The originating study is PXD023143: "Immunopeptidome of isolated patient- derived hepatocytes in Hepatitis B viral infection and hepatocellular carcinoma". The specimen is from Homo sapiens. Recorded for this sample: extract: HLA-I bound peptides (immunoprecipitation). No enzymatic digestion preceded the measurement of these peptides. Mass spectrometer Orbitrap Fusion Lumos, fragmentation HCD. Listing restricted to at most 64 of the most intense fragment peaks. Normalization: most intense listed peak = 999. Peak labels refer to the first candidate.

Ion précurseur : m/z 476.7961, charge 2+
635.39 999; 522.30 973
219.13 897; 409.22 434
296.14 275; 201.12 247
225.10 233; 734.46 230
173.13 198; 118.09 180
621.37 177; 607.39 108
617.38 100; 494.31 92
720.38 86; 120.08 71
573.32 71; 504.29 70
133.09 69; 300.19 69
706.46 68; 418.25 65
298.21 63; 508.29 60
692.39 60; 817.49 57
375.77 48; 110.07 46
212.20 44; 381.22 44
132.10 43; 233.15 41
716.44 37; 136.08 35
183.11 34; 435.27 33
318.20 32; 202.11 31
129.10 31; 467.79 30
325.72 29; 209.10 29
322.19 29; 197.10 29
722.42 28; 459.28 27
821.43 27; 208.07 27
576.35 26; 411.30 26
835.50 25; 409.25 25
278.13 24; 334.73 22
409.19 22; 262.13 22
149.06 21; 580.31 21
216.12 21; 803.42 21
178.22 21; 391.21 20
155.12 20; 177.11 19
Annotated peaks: 110.07 is imm. H; 118.09 is y1+; 197.10 is a2+; 201.12 is y2-H2O+; 209.10 is internal HA; 219.13 is y2+; 225.10 is b2+; 278.13 is b3-H2O+; 296.14 is b3+; 298.21 is internal ALL; 300.19 is y3-H2O+; 318.20 is y3+; 322.19 is internal HAL; 381.22 is a4+; 391.21 is b4-H2O+; 409.22 is b4+; 409.25 is b8-H2O++; 411.30 is internal ALLI; 418.25 is b8++; 435.27 is internal HALL; 467.79 is p-H2O++; 494.31 is a5+; 504.29 is b5-H2O+; 522.30 is b5+; 607.39 is a6+; 617.38 is b6-H2O+; 635.39 is b6+; 706.46 is a7+; 716.44 is b7-H2O+; 734.46 is b7+; 817.49 is b8-H2O+; 835.50 is b8+
Proposed peptide: SHALLIVTV [99%]
Theoretical neutral mass: 951.5753 Da
Precursor error: +2.4 ppm
Backbone bonds with an ion: 7 of 8
Protein's organism: Homo sapiens
Order taken from the database: S1-H2